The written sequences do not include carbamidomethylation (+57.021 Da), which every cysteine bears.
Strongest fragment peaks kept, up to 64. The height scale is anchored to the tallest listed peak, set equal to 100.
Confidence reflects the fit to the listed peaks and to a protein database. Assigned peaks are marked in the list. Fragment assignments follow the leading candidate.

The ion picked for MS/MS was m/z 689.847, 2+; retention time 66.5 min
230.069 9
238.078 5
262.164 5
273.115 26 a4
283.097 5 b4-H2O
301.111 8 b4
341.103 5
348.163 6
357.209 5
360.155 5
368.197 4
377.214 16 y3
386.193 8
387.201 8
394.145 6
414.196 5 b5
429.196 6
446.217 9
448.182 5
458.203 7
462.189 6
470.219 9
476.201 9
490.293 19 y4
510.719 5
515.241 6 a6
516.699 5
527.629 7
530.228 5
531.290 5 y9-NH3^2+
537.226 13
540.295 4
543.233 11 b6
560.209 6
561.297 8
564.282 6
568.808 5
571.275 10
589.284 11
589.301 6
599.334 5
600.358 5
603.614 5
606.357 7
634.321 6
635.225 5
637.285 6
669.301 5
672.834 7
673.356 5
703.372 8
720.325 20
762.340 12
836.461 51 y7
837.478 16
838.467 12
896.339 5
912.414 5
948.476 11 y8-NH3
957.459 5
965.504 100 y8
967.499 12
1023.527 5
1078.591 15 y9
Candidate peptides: {"N(+0.98)GGAIEFAQLMVK": 0.70, "other": 0.30}
Precursor neutral mass: 1377.679 Da

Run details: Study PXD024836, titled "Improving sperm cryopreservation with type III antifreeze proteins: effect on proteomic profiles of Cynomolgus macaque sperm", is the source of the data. Digestion protease: trypsin. MS instrument: timsTOF Pro.